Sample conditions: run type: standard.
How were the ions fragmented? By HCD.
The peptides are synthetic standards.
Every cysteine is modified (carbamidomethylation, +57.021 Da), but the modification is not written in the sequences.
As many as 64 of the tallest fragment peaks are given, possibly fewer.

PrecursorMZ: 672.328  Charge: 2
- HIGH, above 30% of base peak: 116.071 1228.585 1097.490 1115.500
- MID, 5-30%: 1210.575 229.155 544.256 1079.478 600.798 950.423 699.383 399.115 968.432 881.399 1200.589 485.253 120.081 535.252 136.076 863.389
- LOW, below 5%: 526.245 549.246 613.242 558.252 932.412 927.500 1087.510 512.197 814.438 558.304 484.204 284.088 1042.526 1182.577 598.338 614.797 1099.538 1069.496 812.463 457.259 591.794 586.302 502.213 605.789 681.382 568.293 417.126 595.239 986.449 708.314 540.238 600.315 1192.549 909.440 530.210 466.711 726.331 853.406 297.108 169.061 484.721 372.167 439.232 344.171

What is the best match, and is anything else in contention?
EGDDLTLHSFLP, confident

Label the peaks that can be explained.
116.071 -> y1 | 229.155 -> y2 | 600.315 -> y5 | 417.126 -> b4 | 530.210 -> b5 | 881.399 -> b8 | 968.432 -> b9 | 484.721 -> b9^2 | 1115.500 -> b10 | 558.252 -> b10^2 | 1228.585 -> b11 | 614.797 -> b11^2 | 169.061 -> b2-H2O | 284.088 -> b3-H2O | 399.115 -> b4-H2O | 512.197 -> b5-H2O | 613.242 -> b6-H2O | 726.331 -> b7-H2O | 863.389 -> b8-H2O | 950.423 -> b9-H2O | 1097.490 -> b10-H2O | 549.246 -> b10-H2O^2 | 1210.575 -> b11-H2O | 605.789 -> b11-H2O^2 | 502.213 -> a5 | 853.406 -> a8 | 1087.510 -> a10 | 1200.589 -> a11 | 372.167 -> int. HSF | 439.232 -> int. TLHS | 485.253 -> int. LHSF | 120.081 -> imm(F)

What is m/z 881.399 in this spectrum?
What appears at m/z 881.399 is b8, namely the first 8 residues (EGDDLTLH), charge 1+.